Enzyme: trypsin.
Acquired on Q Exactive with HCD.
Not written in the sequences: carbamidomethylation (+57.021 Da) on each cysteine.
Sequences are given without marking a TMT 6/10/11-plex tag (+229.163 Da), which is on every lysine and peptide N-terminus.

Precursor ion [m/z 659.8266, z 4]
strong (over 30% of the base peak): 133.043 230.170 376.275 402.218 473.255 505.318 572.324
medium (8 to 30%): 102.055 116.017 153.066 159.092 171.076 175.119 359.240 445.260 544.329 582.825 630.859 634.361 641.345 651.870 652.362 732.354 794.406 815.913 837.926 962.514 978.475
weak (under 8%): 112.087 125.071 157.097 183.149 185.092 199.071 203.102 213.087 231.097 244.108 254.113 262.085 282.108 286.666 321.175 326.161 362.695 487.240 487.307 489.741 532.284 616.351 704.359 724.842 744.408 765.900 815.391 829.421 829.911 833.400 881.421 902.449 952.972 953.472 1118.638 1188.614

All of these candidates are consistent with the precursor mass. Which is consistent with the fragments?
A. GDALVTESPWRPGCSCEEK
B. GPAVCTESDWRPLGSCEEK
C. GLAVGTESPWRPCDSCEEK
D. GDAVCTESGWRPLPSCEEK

D (GDAVCTESGWRPLPSCEEK).

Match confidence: 99%
What each peak is: {"376.28": "y1", "505.32": "y2", "634.36": "y3", "881.42": "y5", "978.48": "y6", "489.74": "y6^2", "1188.61": "y8", "765.90": "y10^2", "837.93": "y12^2", "902.45": "y13^2", "952.97": "y14^2", "402.22": "b2", "473.26": "b3", "572.32": "b4", "732.35": "b5", "833.40": "b6", "724.84": "b11^2", "829.91": "b13^2", "487.31": "y2-H2O", "616.35": "y3-H2O", "829.42": "y12-NH3^2", "815.39": "b6-H2O", "445.26": "a3", "544.33": "a4", "704.36": "a5", "157.10": "internal-PS-CO", "185.09": "internal-PS", "203.10": "internal-TE-CO", "213.09": "internal-TE-H2O", "231.10": "internal-TE", "244.11": "internal-GW", "262.09": "internal-CT", "487.24": "internal-SGWR", "102.06": "imm E", "112.09": "imm R-NH3", "133.04": "imm C(cam)", "159.09": "imm W", "230.17": "tag ion", "953.47": "y14^2 M+1"}